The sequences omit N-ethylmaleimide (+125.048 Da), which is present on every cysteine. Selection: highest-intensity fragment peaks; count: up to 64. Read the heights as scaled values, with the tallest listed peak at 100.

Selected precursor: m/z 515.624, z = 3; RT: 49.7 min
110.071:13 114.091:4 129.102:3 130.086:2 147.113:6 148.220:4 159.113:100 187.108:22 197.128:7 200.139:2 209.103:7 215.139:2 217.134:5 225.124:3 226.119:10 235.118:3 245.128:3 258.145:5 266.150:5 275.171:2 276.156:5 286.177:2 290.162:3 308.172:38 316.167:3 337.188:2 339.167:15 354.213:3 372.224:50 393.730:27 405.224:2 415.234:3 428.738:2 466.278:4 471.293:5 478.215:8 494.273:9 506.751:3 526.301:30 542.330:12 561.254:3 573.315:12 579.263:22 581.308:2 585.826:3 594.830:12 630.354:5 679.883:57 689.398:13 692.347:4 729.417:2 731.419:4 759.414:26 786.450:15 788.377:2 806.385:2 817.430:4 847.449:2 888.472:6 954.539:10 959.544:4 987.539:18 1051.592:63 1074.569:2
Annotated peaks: 110.071 immonium H; 129.102 y1-H2O; 130.086 y1-NH3; 147.113 y1; 159.113 a2; 187.108 b2; 197.128 int(VP); 209.103 int(AH); 217.134 int(PF-CO); 226.119 int(PQ); 235.118 int(HP); 245.128 int(PF); 258.145 y2-NH3; 266.150 int(PPA); 275.171 y2; 286.177 b3; 308.172 int(VAH); 316.167 int(APF); 354.213 y3-H2O; 372.224 y3; 393.730 y7^2; 405.224 int(VAHP); 415.234 int(PFAV); 428.738 b9^2; 466.278 a5; 471.293 y4; 494.273 b5; 526.301 y10^2; 542.330 y5; 573.315 b6-H2O; 581.308 int(PPAPFA); 594.830 y11^2; 630.354 y12^2; 679.883 y13^2; 689.398 y6; 729.417 y14^2; 731.419 a8; 759.414 b8; 786.450 y7; 954.539 y9; 1051.592 y10; 1074.569 b11
Sequence: SVVAHPPAPFAVPQK
ID confidence: confident, 99%
Monoisotopic mass: 1543.8511 Da
Share of listed intensity explained: 83%
Bonds covered: 13 of 14
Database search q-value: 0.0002
Order not shown by the fragments: P7-A8

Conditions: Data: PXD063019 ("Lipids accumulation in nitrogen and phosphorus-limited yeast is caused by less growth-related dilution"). The study's record names Yarrowia lipolytica and Rhodotorula toruloides. Experimental condition: strain: IFO0880; material: cells; method: label-free data-dependent acquisition, Orbitrap Fusion Lumos. The digesting enzyme was trypsin. Method used for fragmentation: HCD.